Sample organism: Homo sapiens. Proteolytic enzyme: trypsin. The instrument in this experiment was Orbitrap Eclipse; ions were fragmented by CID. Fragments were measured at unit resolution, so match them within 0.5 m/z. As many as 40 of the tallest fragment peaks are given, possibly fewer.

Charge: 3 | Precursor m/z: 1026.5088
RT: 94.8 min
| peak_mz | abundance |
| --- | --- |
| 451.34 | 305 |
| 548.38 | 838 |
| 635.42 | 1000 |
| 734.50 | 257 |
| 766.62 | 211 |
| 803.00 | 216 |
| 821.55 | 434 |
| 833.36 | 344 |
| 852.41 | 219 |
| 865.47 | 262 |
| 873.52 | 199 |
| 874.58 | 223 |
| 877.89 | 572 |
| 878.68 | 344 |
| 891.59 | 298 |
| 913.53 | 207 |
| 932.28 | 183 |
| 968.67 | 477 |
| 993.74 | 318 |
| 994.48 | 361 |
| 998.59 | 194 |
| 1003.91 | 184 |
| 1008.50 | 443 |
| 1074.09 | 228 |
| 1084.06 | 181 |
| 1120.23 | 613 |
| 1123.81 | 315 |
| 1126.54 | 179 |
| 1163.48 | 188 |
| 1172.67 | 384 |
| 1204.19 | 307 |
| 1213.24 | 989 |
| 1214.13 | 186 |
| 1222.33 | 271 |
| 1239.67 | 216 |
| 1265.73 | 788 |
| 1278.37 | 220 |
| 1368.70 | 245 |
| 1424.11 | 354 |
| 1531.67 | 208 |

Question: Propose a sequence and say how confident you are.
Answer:
- [TMTpro]-DLTEFSELEYSEMGSSFSVSPK[TMTpro]: 99%

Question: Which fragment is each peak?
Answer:
m/z 451.34: y1+
m/z 548.38: y2+
m/z 635.42: y3+
m/z 734.50: y4+
m/z 766.62: b10++
m/z 821.55: y5+
m/z 865.47: b12-H2O++
m/z 874.58: b12++
m/z 968.67: y6+ or b14++
m/z 1120.23: b17-H2O++
m/z 1126.54: b7+
m/z 1163.48: b18-H2O++
m/z 1172.67: b18++
m/z 1213.24: b19-H2O++
m/z 1222.33: b19++
m/z 1239.67: b8+
m/z 1265.73: b20++
m/z 1368.70: b9+
m/z 1531.67: b10+